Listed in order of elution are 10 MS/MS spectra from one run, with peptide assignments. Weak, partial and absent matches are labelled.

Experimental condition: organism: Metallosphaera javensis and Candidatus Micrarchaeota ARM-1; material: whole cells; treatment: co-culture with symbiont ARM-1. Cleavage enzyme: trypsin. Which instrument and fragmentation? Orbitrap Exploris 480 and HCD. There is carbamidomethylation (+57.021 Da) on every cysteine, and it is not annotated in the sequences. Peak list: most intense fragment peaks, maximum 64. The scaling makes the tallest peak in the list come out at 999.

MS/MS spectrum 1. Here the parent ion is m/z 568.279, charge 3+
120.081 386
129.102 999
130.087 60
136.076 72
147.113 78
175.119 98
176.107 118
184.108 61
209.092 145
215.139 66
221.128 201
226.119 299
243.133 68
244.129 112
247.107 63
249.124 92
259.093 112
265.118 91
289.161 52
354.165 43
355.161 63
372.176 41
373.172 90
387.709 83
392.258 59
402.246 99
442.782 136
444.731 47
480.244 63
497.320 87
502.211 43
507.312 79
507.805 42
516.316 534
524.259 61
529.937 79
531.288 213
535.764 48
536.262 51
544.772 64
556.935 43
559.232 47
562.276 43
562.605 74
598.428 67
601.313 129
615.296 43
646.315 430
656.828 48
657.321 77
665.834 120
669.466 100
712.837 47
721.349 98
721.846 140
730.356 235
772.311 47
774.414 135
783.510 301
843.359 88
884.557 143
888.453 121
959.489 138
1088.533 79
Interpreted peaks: 175.119 is y1 +R; 888.453 is y7; 444.731 is y7^2; 959.489 is y8 +A; 480.244 is y8^2; 1088.533 is y9 +E; 544.772 is y9^2; 601.313 is y10^2 +L; 665.834 is y11^2 +E; 730.356 is y12^2 +E; 243.133 is b2 +EI; 372.176 is b3 +E; 535.764 is y9-H2O^2; 536.262 is y9-NH3^2; 656.828 is y11-H2O^2; 657.321 is y11-NH3^2; 721.349 is y12-H2O^2; 721.846 is y12-NH3^2; 354.165 is b3-H2O; 215.139 is a2; 562.276 is precursor-NH3^3
Putative IDs: {"EIEELEAQSQELQR selected as M+1": "high, 90%"}
Mods: none
Elemental formula: C70H116N20O29
Theoretical neutral mass: 1700.8217 Da
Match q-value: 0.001

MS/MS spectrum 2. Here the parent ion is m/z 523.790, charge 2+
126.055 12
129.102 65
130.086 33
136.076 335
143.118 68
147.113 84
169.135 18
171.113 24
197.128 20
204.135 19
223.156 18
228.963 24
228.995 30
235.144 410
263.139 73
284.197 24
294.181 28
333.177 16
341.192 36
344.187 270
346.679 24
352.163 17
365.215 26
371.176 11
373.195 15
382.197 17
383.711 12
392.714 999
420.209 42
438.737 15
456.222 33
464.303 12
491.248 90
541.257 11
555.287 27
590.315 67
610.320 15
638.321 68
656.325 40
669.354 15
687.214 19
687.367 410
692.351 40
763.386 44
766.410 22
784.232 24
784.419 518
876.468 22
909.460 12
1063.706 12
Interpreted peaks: 147.113 is y1 +K; 204.135 is y2 +G; 341.192 is y3 +H; 456.222 is y4 +D; 555.287 is y5 +V; 692.351 is y6 +H; 346.679 is y6^2; 763.386 is y7 +A; 382.197 is y7^2; 876.468 is y8 +I; 438.737 is y8^2; 171.113 is b2 +GI; 284.197 is b3 +I; 129.102 is y1-H2O; 130.086 is y1-NH3; 373.195 is y7-H2O^2; 143.118 is a2
Putative IDs: {"GIIAHVDHGK": "high, 90%"}
Mods: none
Elemental formula: C46H75N15O13
Theoretical neutral mass: 1045.5669 Da
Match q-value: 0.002

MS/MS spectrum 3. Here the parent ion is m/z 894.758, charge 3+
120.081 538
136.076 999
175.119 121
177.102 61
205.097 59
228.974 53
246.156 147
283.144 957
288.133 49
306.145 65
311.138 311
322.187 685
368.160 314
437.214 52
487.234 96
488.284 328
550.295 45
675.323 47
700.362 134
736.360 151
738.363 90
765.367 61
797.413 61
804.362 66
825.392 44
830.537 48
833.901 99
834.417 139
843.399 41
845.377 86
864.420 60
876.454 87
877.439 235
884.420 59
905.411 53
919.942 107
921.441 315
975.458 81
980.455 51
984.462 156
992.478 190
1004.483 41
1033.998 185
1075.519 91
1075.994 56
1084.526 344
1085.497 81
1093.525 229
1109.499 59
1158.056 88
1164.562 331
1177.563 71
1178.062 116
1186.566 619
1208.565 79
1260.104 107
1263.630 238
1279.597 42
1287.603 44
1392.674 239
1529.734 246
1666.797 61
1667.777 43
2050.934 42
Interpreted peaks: no assignments
Putative IDs: none found

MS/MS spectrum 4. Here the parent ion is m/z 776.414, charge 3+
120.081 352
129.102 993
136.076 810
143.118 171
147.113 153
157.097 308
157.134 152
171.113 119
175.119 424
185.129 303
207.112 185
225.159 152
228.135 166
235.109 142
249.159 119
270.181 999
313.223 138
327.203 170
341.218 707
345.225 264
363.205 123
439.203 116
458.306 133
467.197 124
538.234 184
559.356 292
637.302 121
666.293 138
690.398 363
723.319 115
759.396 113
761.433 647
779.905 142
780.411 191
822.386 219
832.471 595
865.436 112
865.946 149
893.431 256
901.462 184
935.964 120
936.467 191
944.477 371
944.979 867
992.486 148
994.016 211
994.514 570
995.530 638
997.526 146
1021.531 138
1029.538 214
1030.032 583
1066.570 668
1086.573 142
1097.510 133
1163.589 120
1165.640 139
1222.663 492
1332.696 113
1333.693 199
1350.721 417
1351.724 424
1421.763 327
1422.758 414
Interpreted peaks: 147.113 is y1 +K; 559.356 is y5; 690.398 is y6 +M; 761.433 is y7 +A; 832.471 is y8 +A; 995.530 is y9 +Y; 1066.570 is y10 +A; 1165.640 is y11 +V; 1222.663 is y12 +G; 1350.721 is y13 +Q; 1421.763 is y14 +A; 779.905 is y15^2 +H; 865.436 is y17^2 +GN; 944.477 is y19^2 +SA; 994.016 is y20^2 +V; 1029.538 is y21^2 +A; 157.097 is b2 +GV; 270.181 is b3 +I; 341.218 is b4 +A; 1332.696 is b15; 1333.693 is y13-NH3; 935.964 is y19-NH3^2; 129.102 is a2; 313.223 is a4; 143.118 is int(AV-CO); 157.134 is int(IA-CO); 171.113 is int(AV); 185.129 is int(IA); 228.135 is int(GVA); 235.109 is int(AY); 136.076 is immonium Y; 780.411 is y15^2+i; 936.467 is y19-NH3^2+i; 1351.724 is y13+i; 1422.758 is y14+i
Putative IDs: {"GVIAVSAGNHAQGVAYAAMT(fo)LGIK": "low, 60%"}

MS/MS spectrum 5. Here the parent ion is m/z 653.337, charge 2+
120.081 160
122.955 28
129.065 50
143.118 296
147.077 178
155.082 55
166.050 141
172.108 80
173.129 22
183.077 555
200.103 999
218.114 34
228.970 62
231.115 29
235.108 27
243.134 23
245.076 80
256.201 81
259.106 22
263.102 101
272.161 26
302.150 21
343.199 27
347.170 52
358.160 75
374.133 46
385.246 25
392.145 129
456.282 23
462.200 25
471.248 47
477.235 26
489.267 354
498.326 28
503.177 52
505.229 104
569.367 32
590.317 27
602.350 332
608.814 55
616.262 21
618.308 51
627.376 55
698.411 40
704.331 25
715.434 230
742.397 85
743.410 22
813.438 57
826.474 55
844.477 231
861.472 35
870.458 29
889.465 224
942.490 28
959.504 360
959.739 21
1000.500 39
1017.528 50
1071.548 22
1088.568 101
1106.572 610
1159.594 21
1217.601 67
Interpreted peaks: 147.077 is y2 +GA; 218.114 is y3 +A; 489.267 is y5 +K(me)E; 602.350 is y6 +L; 715.434 is y7 +L; 844.477 is y8 +E; 1106.572 is y10 +FD; 200.103 is b2 +AQ; 347.170 is b3 +F; 462.200 is b4 +D; 704.331 is b6 +EL; 1088.568 is b9 +LK(me)E; 1159.594 is b10 +A; 608.814 is b11^2 +G; 129.065 is y2-H2O; 698.411 is y7-NH3; 826.474 is y8-H2O; 1217.601 is y11-NH3; 183.077 is b2-NH3; 942.490 is b8-NH3; 172.108 is a2; 235.108 is int(FD-CO); 243.134 is int(EL); 245.076 is int(DE); 256.201 is int(LK(me)); 263.102 is int(FD); 272.161 is int(K(me)E); 343.199 is int(K(me)EA); 358.160 is int(DEL); 374.133 is int(FDE-H2O); 385.246 is int(LK(me)E); 392.145 is int(FDE); 456.282 is int(LK(me)EA); 471.248 is int(DELL); 498.326 is int(ELLK(me)); 505.229 is int(FDEL); 120.081 is immonium F
Putative IDs: {"AQFDELLK(me)EAGA": "moderate, 65%", "AQFDELLKE(me)AGA": "very low, 20%"}

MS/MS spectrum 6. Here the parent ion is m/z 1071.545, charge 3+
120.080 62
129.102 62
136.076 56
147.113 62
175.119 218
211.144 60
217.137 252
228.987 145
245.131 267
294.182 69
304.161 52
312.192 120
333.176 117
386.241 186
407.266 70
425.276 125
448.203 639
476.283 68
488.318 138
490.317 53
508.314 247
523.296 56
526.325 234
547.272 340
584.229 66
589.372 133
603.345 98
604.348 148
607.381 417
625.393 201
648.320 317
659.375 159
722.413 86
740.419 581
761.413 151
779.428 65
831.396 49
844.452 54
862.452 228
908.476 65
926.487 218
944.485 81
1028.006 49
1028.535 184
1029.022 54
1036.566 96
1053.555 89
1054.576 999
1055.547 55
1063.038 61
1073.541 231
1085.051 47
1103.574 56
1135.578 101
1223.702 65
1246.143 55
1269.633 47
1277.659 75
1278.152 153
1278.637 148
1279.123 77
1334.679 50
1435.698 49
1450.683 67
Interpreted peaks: 147.113 is y1 +K; 386.241 is y4 +PAA; 523.296 is y5 +H; 1269.633 is y11; 1028.006 is y19^2; 1277.659 is y24^2; 245.131 is b2 +ML; 831.396 is b8; 944.485 is b9 +I; 129.102 is y1-H2O; 862.452 is y8-NH3; 1085.051 is b21-H2O^2; 217.137 is a2; 1278.152 is y24^2+i
Putative IDs: {"MLVDSLGDITITNDGATLLDKM(ox)DLQHPAAK": "low, 40%"}

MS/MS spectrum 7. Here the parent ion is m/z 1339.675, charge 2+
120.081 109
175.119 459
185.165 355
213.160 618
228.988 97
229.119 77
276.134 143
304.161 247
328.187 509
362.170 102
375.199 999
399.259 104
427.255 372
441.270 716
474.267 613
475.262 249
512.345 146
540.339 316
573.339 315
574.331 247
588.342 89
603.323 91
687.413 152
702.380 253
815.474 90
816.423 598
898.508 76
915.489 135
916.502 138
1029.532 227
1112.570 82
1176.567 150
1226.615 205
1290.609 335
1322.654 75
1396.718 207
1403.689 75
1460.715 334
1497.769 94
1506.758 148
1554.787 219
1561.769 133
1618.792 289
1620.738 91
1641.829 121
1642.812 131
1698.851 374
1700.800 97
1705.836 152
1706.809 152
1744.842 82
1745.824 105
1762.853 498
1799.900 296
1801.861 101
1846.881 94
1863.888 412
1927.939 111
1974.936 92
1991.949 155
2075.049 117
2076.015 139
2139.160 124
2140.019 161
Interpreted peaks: 175.119 is y1 +R; 304.161 is y2 +E; 375.199 is y3 +A; 1176.567 is y22^2; 213.160 is b2 +IV; 441.270 is b4 +LD; 540.339 is b5 +V; 687.413 is b6 +F; 898.508 is b8-H2O; 185.165 is a2; 512.345 is a5; 328.187 is int(VLD); 362.170 is int(DVF); 427.255 is int(VLDV); 120.081 is immonium F
Putative IDs: {"IVLDVFQTGSGTGLNMNVN(deam)EVLAER selected as M+1": "very low, 30%", "IVLDVFQTGSGTGLNMN(deam)VNEVLAER selected as M+1": "very low, 30%", "IVLDVFQTGSGTGLN(deam)MNVNEVLAER selected as M+1": "very low, 25%"}

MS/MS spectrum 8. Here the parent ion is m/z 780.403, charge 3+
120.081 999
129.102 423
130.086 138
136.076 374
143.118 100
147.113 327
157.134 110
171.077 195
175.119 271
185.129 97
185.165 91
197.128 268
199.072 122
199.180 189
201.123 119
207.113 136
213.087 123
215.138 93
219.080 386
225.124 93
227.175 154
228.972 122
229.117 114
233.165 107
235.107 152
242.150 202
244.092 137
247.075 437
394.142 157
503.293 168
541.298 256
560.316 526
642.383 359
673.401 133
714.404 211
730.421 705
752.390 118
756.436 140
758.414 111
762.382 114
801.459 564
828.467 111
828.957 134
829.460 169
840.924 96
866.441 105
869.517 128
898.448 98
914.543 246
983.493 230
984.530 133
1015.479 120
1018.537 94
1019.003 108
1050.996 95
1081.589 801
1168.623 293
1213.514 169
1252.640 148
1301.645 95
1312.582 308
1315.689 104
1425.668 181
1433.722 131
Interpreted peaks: 175.119 is y1 +R; 503.293 is y5; 560.316 is y6 +G; 673.401 is y7 +I; 730.421 is y8 +G; 801.459 is y9 +A; 914.543 is y10 +I; 1213.514 is b11; 1312.582 is b12 +V; 1425.668 is b13 +I; 242.150 is int(IAG); 120.081 is immonium F
Putative IDs: {"GGVNFIDEHDEVIIAGIGGTLGR": "high, 90%"}
Mods: none
Elemental formula: C102H163N29O34
Theoretical neutral mass: 2338.1917 Da
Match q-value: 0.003

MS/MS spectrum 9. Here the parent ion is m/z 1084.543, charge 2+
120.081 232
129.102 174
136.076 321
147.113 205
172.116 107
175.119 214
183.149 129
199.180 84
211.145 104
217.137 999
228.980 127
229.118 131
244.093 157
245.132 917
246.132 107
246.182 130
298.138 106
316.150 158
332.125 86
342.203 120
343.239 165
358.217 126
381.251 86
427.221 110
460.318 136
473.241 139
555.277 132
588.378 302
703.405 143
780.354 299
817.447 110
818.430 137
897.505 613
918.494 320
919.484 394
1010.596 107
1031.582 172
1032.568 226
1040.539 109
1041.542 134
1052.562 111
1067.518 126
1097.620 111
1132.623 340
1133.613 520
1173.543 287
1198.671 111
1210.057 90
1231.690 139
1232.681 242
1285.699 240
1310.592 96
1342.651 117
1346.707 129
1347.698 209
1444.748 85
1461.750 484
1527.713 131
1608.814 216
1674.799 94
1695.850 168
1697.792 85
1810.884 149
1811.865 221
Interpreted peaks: 147.113 is y1 +K; 246.182 is y2 +V; 460.318 is y4 +TI; 588.378 is y6 +GA; 703.405 is y7 +D; 818.430 is y8 +N(deam); 919.484 is y9 +T; 1032.568 is y10 +I; 1133.613 is y11 +T; 1232.681 is y12 +V; 1347.698 is y13 +D; 1461.750 is y14 +N; 1608.814 is y15 +F; 1695.850 is y16 +S; 1810.884 is y17 +D; 245.132 is b2 +ML; 358.217 is b3 +I; 473.241 is b4 +D; 129.102 is y1-H2O; 1444.748 is y14-NH3; 217.137 is a2; 229.118 is int(ID); 244.093 is int(DGA); 316.150 is int(IDS); 342.203 is int(LID); 120.081 is immonium F
Putative IDs: {"MLIDSFNDVTITN(deam)DGATIVK": "high, 90%"}
Mods: deamidation on N13
Elemental formula: C94H154N22O34S
Theoretical neutral mass: 2167.0719 Da
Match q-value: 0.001

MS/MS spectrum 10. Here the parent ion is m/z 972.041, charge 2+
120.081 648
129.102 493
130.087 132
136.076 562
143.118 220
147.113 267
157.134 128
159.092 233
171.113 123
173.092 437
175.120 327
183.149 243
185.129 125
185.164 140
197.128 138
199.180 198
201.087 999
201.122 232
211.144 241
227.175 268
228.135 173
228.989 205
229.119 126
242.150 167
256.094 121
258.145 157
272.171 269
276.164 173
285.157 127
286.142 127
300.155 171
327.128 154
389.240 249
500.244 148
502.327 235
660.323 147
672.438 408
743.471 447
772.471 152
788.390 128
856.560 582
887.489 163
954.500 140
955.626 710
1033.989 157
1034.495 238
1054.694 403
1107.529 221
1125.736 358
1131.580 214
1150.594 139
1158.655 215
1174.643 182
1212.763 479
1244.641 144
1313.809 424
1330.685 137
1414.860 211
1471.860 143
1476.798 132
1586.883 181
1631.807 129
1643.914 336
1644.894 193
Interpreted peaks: 147.113 is y1 +K; 389.240 is y3 +LE; 502.327 is y4 +L; 672.438 is y6 +GL; 743.471 is y7 +A; 856.560 is y8 +L; 955.626 is y9 +V; 1054.694 is y10 +V; 1125.736 is y11 +A; 1212.763 is y12 +S; 1313.809 is y13 +T; 1414.860 is y14 +T; 1471.860 is y15 +G; 1586.883 is y16 +D; 1643.914 is y17 +G; 201.087 is b2 +AE; 300.155 is b3 +V; 129.102 is y1-H2O; 130.087 is y1-NH3; 258.145 is y2-H2O; 173.092 is a2; 143.118 is int(AV-CO); 157.134 is int(LA-CO); 171.113 is int(AV); 185.129 is int(LA); 199.180 is int(LL-CO); 201.122 is int(EV-CO); 227.175 is int(LL); 229.119 is int(EV); 242.150 is int(LAG); 286.142 is int(EVG)
Putative IDs: {"AEVGDGTTSAVVLAGLLLEK": "very high, 99%"}
Mods: none
Elemental formula: C85H147N21O30
Theoretical neutral mass: 1942.0623 Da
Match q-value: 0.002